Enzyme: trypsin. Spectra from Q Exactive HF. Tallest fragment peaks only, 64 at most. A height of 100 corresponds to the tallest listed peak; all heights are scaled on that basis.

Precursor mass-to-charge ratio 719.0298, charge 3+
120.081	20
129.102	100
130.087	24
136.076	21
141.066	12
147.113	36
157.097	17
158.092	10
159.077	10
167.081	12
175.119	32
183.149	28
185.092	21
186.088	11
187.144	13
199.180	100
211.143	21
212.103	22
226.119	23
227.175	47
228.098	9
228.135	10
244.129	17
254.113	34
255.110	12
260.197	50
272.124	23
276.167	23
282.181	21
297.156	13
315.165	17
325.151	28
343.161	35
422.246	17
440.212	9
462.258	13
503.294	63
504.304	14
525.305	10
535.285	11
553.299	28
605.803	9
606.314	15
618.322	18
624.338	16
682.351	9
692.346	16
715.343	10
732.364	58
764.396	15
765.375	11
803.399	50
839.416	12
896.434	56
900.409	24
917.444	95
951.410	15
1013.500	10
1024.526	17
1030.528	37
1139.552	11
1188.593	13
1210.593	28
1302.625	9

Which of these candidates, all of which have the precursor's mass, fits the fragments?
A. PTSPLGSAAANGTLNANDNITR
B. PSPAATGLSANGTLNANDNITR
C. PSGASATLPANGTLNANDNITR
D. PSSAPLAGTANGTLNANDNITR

D, i.e. PSSAPLAGTANGTLNANDNITR. Count the b and y ions that match: 12 for A, 12 for B, 12 for C and 15 for D.

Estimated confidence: 0.99
Explained peaks: SA-H2O internal (141.066), a_2 (157.097), y_1-NH3 (158.092), SA internal (159.077), b_2-H2O (167.081), y_1 (175.119), PL-CO internal (183.149), b_2 (185.092), AN internal (186.088), PL internal (211.143), LN internal (228.135), a_3 (244.129), b_3-H2O (254.113), b_3 (272.124), y_2 (276.167), APL internal (282.181), a_4 (315.165), b_4-H2O (325.151), b_4 (343.161), b_5 (440.212), y_4 (503.294), a_6 (525.305), b_6-H2O (535.285), b_6 (553.299), y_5 (618.322), b_7 (624.338), y_6-NH3 (715.343), y_6 (732.364), b_9-H2O (764.396), y_7 (803.399), y_8-NH3 (900.409), y_8 (917.444), y_9-NH3 (1013.500), y_9 (1030.528), y_11 (1188.593)
Apparently also in the isolation window: LIADKGFTESDLK [z=2] - y_1 (147.113), b_2 (227.175), y_2 (260.197), y_4 (462.258), y_6 (692.346), y_7 (839.416), y_8 (896.434), y_9 (1024.526), y_10 (1139.552), y_11 (1210.593)